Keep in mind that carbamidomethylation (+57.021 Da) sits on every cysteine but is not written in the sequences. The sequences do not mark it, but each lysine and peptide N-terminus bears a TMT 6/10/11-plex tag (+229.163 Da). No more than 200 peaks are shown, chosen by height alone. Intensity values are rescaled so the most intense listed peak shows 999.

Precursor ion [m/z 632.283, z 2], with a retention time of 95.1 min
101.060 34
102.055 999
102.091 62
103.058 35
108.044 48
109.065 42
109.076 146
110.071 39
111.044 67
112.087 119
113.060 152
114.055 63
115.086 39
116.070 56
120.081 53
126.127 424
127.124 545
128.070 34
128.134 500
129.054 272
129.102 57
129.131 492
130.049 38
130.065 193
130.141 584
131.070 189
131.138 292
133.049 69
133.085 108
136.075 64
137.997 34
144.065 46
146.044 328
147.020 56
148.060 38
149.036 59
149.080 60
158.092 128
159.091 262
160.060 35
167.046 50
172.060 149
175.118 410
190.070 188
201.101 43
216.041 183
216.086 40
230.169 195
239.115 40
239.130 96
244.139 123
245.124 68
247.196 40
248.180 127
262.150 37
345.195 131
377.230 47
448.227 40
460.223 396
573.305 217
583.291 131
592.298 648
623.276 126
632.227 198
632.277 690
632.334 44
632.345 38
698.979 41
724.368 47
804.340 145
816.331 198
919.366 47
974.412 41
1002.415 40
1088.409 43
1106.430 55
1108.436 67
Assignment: DDIY(ph)WSR, very high, 99%
Modified residues: phosphorylation on Y4; Formula: C51[13C]4H80N12[15N]O19P; Theoretical neutral mass: 1262.5536 Da; Backbone bonds with an ion: 6 of 6; From protein: Junctional cadherin 5-associated protein (Jcad, Q5DTX6); Species: Mus musculus; Measured neutral mass: 1262.551 Da; Order taken from the database: none
Identified fragments: R-NH3 immonium = 112.087, reporter = 126.127, reporter = 127.124, reporter = 128.134, reporter = 129.131, reporter = 130.141, reporter = 131.138, Y immonium = 136.075, y1-NH3 = 158.092, W immonium = 159.091, y1 = 175.118, Y(ph) immonium = 216.041, tag ion = 230.169, y2-H2O = 244.139, y2-NH3 = 245.124, y2 = 262.150, b1 = 345.195, y3 = 448.227, b2 = 460.223, b3 = 573.305, parent-H3PO4++ = 583.291, parent-H2O++ = 623.276, parent++ = 632.277, y5 = 804.340, b4 = 816.331, y6 = 919.366, a5 = 974.412, b5 = 1002.415

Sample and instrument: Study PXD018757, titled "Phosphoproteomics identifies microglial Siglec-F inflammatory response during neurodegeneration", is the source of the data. Taxonomy: Mus musculus. Recorded for this sample: method: TMT labelled, phosphopeptide enrichment, LC-MS/MS; extract: phosphotyrosine enrichment. Protein digestion was performed with trypsin. Note that fragmentation was by HCD.